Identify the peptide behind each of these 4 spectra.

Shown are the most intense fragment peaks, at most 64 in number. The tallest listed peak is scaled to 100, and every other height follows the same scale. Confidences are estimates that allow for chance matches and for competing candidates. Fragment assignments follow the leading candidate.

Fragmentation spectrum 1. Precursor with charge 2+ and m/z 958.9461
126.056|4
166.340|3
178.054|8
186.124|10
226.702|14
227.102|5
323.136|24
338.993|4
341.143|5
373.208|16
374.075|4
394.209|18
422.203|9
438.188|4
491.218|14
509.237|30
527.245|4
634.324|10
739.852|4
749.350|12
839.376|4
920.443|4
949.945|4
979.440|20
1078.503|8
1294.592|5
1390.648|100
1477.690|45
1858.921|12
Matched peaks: 1390.648 y12 | 1477.690 y13 | 509.237 b5-H2O | 323.136 b3-H2O | 979.440 y8 | 373.208 y3 | 749.350 y6 | 634.324 y5 | 422.203 b4-H2O | 1078.503 y9 | 227.102 b2 | 341.143 b3 | 949.945 p-H2O++ | 920.443 b9-H2O | 527.245 b5 | 839.376 b8
Match: EPNVSPSQVTEN(+0.98)NFPEK
Confidence: good, 90%
Not ruled out: EPNVSPSQVTENN(+0.98)FPEK, speculative, 10%
Mass error: -1.2 ppm
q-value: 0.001
Source protein: OTU domain-containing protein 4 (OTUD4, Q01804)
Position in protein: 122-138
Species: Homo sapiens

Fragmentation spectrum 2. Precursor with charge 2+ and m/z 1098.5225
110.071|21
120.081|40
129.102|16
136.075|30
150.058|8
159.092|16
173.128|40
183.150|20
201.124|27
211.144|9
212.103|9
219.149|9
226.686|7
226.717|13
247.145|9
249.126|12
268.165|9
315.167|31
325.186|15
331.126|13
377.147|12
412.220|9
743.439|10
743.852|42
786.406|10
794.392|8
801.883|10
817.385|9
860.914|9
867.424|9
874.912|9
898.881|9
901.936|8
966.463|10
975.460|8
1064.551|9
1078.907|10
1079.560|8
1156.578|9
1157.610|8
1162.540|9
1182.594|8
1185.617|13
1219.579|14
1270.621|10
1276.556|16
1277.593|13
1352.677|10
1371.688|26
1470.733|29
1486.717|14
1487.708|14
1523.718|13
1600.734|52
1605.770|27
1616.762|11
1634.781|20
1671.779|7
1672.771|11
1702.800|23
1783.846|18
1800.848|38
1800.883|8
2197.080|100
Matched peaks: 120.081 Imm-F | 173.128 a2 | 1800.848 b17 | 315.167 b3 | 136.075 Imm-Y | 1470.733 b14 | 201.124 b2 | 1371.688 b13 | 110.071 Imm-H | 1783.846 b17-NH3 | 325.186 internal INP | 331.126 internal TND | 1185.617 b11 | 377.147 internal NDF | 249.126 y2 | 1672.771 y15 13C | 786.406 b8 | 412.220 b4 | 268.165 internal PLG | 1157.610 a11 | 150.058 y1 | 1671.779 y15
Match: SINPLGGFVHYGEVTNDFVM
Confidence: firm, 99%
Not ruled out: none found
Mass error: -2.4 ppm
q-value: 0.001
Source protein: Large ribosomal subunit protein uL3 (RPL3, P39023)
Position in protein: 313-332
Species: Homo sapiens

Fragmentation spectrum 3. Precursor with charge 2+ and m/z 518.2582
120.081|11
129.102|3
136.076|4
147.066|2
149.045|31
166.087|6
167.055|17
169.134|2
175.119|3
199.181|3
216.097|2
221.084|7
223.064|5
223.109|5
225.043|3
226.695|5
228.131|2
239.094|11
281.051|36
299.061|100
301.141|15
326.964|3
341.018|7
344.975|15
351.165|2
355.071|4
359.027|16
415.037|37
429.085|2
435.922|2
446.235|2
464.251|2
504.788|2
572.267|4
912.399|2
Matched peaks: 120.081 Imm-F | 166.087 y1 | 223.109 y2 | 572.267 b5 | 216.097 b2 | 464.251 y4 | 351.165 y3
Match: SQENILQGF
Confidence: good, 85%
Not ruled out: none found
Mass error: -1.4 ppm
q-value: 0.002
Source protein: Leucine zipper protein 1 (LUZP1, Q86V48)
Position in protein: 611-619
Species: Homo sapiens

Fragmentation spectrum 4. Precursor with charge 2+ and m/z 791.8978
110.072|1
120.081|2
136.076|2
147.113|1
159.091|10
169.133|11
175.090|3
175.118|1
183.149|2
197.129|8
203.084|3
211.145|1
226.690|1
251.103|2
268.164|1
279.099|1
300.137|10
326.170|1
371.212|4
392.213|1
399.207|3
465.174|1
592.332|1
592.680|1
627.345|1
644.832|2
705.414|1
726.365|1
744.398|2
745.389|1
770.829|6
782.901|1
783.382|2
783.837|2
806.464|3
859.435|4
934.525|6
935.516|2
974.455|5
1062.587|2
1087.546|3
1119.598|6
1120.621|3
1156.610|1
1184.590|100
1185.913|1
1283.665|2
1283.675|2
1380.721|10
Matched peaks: 1184.590 y11 | 169.133 internal PV-CO | 300.137 b3 | 1380.721 y13 | 197.129 internal PV | 974.455 y9 | 371.212 a4 | 859.435 y8 | 203.084 b2 | 1087.546 y10 | 399.207 b4 | 175.090 a2 | 1283.665 y12 | 744.398 y7 | 783.382 p-NH3++ | 183.149 internal PL-CO | 326.170 internal PLD | 211.145 internal PL | 726.365 b14++ | 782.901 p-H2O++ | 268.164 internal APV
Match: MAPVPLDDSNRPASL
Confidence: firm, 99%
Not ruled out: none found
Mass error: -0.7 ppm
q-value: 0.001
Source protein: Bcl-2-associated transcription factor 1 (BCLAF1, Q9NYF8)
Position in protein: 551-565
Species: Homo sapiens

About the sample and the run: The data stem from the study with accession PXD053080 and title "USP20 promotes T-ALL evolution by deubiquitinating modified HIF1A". Sample from Homo sapiens. The peptides come from proteins digested with trypsin. Instrument of acquisition: Orbitrap Exploris 480. The software merged each recognised isotope cluster into one peak at charge 1.